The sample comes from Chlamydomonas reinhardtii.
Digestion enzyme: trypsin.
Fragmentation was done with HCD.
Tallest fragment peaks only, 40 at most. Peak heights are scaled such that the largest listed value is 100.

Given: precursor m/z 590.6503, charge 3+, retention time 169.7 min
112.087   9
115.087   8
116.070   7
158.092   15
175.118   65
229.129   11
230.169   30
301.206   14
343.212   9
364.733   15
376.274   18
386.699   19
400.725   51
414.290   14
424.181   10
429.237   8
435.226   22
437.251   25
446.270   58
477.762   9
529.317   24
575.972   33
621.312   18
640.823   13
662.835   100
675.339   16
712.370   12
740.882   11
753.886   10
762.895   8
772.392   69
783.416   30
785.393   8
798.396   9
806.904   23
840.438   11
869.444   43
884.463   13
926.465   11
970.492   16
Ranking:
1) [TMT6plex]-ALDRDTPPGGDVTAR	0.99
Chemical formula: C71[13C]4H125N22[15N]O26 | Calculated mass: 1768.9271 Da | Error: +1.1 ppm | Intensity explained: 77% | Cleavages seen: 12 of 14 | Neutral mass: 1768.929 Da
Explained peaks:
R-NH3 immonium	112.087
y1-NH3	158.092
y1	175.118
y2-NH3	229.129
whole tag	230.169
b1	301.206
b4++	343.212
y8++	386.699
b5++	400.725
b2	414.290
PPGGD internal	424.181
y9++	435.226
y4	446.270
b3	529.317
y12++	621.312
b11++	662.835
y7	675.339
b12++	712.370
b13-H2O++	753.886
b13++	762.895
y8	772.392
b5-NH3	783.416
y9	869.444
b6-NH3	884.463
y10	970.492